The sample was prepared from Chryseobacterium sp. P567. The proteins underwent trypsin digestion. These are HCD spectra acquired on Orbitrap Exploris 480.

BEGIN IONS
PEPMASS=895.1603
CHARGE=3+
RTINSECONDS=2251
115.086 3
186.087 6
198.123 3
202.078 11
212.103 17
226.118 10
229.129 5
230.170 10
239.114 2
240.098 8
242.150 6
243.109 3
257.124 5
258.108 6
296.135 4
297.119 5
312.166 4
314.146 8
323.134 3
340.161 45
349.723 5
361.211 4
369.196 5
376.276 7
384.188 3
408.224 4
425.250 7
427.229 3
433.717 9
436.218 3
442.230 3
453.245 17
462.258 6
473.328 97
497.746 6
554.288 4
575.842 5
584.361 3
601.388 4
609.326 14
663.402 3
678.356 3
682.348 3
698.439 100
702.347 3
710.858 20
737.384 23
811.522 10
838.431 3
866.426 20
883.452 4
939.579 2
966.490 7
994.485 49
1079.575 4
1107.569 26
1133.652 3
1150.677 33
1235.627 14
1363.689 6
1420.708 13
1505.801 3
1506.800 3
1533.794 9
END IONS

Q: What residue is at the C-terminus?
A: Residue: lysine (K).

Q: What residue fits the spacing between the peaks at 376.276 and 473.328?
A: The gap amounts to 97.052; the matching residue is proline (P) at residue mass 97.053.

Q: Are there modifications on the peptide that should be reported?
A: Yes, the peptide is modified: a TMT 6/10/11-plex tag on the N-terminus and a TMT 6/10/11-plex tag on K19.

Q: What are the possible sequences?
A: {"(tmt)-MTFQEQIQQGIPNQLPQPK(tmt)": "99%"}

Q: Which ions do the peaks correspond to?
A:
698.439,y4
473.328,y2
994.485,b6
340.161,internal PNQ
1150.677,y8
1107.569,b7
737.384,b4
866.426,b5
453.245,internal IPNQ
212.103,internal PN
609.326,b3
1235.627,b8
1420.708,b10
811.522,y5
226.118,internal PQ
230.170,cleaved tag
1533.794,b11
240.098,internal QE-H2O
314.146,internal QQG
376.276,y1
966.490,a6
462.258,b2
1363.689,b9
258.108,internal QE
242.150,internal QI
186.087,internal QG
257.124,internal QQ
349.723,y4^2
229.129,internal QQ-CO
575.842,y8^2
1079.575,a7
601.388,y3
361.211,b1
584.361,y3-NH3
1506.800,a11 isotope
243.109,internal NQ
1133.652,y8-NH3
1505.801,a11
678.356,internal PNQLPQ
838.431,a5
427.229,internal IQQG
198.123,internal PQ-CO
939.579,y6

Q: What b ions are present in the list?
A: b1, b2, b3, b4, b5, b6, b7, b8, b9, b10 and b11.

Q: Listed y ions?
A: y1, y2, y3, y4, y5, y6 and y8.

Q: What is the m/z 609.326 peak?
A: The peak at m/z 609.326 is b3: the first 3 residues (MTF), charge 1+.